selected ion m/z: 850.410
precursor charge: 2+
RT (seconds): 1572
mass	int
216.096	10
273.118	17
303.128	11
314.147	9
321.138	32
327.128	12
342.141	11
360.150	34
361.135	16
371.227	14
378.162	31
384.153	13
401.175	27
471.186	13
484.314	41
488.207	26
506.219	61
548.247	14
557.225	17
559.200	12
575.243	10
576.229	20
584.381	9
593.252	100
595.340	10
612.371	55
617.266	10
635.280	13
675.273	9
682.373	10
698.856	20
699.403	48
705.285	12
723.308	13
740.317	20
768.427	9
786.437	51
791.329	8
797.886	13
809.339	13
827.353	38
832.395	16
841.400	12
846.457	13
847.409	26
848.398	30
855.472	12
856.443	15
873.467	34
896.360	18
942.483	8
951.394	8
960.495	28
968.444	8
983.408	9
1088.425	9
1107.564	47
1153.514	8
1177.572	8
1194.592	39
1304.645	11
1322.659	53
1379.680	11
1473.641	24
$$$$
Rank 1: ILKEQSSSSFSQGQSS
Chance of being right: 0.99
Mods: none; Elemental formula: C70H114N20O29; Calculated mass: 1698.8061 Da; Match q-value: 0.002; Organism: Homo sapiens
Peaks accounted for: int(QS) (216.096), int(SQG) (273.118), y3-H2O (303.128), int(QGQ) (314.147), y3 (321.138), y4-H2O (360.150), y4-NH3 (361.135), int(LKE) (371.227), y4 (378.162), int(SQGQ) (401.175), b4 (484.314), y5-H2O (488.207), y5 (506.219), y6-H2O (575.243), y6-NH3 (576.229), y6 (593.252), b5-NH3 (595.340), b5 (612.371), b6-NH3 (682.373), b6 (699.403), y7 (740.317), b7-H2O (768.427), b7 (786.437), b15²⁺ (797.886), y8-H2O (809.339), y8 (827.353), prec-H2O²⁺ (841.400), b8-NH3 (856.443), b8 (873.467), b9-H2O (942.483), b9 (960.495), y10-H2O (983.408), b10 (1107.564), b11-NH3 (1177.572), b11 (1194.592), b12-H2O (1304.645), b12 (1322.659), b13 (1379.680), y14 (1473.641)

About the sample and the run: Species of origin: Arabidopsis thaliana. Protease used: trypsin. Acquisition was done on maXis.